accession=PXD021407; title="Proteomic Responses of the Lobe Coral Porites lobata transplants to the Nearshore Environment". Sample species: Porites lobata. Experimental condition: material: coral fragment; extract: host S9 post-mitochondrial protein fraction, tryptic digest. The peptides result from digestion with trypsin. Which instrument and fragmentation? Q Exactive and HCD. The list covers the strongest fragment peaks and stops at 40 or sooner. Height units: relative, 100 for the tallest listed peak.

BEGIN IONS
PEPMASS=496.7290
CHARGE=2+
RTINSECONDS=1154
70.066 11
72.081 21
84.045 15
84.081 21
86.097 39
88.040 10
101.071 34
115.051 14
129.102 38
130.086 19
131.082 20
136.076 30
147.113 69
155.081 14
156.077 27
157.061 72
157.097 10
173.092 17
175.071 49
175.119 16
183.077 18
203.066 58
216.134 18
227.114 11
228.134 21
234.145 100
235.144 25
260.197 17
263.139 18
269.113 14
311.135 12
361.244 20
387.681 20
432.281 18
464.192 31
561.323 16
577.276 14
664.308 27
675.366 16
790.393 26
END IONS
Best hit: SDDNEATLK
Confidence in the match: 99%
Other contenders: none found
Molecular formula: C39H65N11O19
Calculated mass: 991.4458 Da
Precursor mass error: -2.4 ppm
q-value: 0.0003
Source protein: Adenylate kinase (PLOB_00030703, A0ABN8RZE4)
Protein's organism: Porites lobata
Precursor neutral mass: 991.443 Da
Ion assignments: 147.113 (y_1) | 260.197 (y_2) | 361.244 (y_3) | 432.281 (y_4) | 561.323 (y_5) | 675.366 (y_6) | 790.393 (y_7) | 203.066 (b_2) | 129.102 (y_1-H2O) | 130.086 (y_1-NH3) | 175.071 (a_2) | 84.045 (imm E-H2O) | 84.081 (imm K-NH3) | 86.097 (imm L/I) | 88.040 (imm D)